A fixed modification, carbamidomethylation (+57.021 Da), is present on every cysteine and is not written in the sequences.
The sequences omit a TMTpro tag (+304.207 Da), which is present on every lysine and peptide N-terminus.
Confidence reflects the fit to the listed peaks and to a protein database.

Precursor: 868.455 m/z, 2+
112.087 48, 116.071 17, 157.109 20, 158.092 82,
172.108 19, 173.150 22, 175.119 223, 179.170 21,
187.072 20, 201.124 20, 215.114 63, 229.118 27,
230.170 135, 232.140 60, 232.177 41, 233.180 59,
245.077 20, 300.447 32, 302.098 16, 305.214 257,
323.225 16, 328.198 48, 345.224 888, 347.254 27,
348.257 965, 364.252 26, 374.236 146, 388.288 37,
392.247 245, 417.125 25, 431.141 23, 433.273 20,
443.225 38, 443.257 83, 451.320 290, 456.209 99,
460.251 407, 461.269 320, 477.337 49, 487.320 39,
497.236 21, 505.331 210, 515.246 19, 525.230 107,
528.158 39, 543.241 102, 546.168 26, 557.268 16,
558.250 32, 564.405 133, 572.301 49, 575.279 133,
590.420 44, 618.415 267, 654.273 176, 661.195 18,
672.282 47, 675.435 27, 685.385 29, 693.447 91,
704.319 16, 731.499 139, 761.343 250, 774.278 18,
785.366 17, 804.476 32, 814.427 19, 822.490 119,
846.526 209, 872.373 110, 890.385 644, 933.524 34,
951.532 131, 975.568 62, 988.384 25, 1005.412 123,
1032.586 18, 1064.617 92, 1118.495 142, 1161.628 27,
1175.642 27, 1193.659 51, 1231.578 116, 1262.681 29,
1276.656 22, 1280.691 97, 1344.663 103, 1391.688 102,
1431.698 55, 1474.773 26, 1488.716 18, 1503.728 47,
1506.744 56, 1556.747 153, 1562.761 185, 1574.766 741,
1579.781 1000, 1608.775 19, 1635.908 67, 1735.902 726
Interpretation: SLIIDEGEDDLGR
Estimated confidence: 0.99
Chemical formula: C67[13C]7H123N17[15N]2O28
Calculated monoisotopic mass: 1734.8960 Da
Explained intensity: 50%
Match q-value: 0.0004
From protein: Copper chaperone for superoxide dismutase (CCS, O14618)
Position in protein: 197-209
Organism: Homo sapiens
Precursor neutral mass: 1734.895 Da
Order not shown by the fragments: none
Fragment matches: 175.119 y1 | 232.140 y2 | 345.224 y3 | 460.251 y4 | 575.279 y5 | 704.319 y6 | 761.343 y7 | 890.385 y8 | 1005.412 y9 | 1118.495 y10 | 1231.578 y11 | 1344.663 y12 | 392.247 b1 | 505.331 b2 | 618.415 b3 | 731.499 b4 | 846.526 b5 | 975.568 b6 | 1032.586 b7 | 1161.628 b8 | 1276.656 b9 | 1391.688 b10 | 157.109 y1-H2O | 158.092 y1-NH3 | 215.114 y2-NH3 | 328.198 y3-NH3 | 443.225 y4-NH3 | 557.268 y5-H2O | 558.250 y5-NH3 | 872.373 y8-H2O | 988.384 y9-NH3 | 487.320 b2-H2O | 364.252 a1 | 477.337 a2 | 590.420 a3 | 1735.902 precursor | 187.072 internal EG | 201.124 internal ID-CO | 229.118 internal ID | 245.077 internal DE | 302.098 internal DEG | 417.125 internal GEDD | 431.141 internal DEGE | 112.087 R-NH3 immonium | 305.214 intact tag

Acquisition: The sample is from Homo sapiens. The peptides result from digestion with trypsin. The peptides were measured on Q Exactive HF-X. Note that fragments of known charge are reported as if singly charged.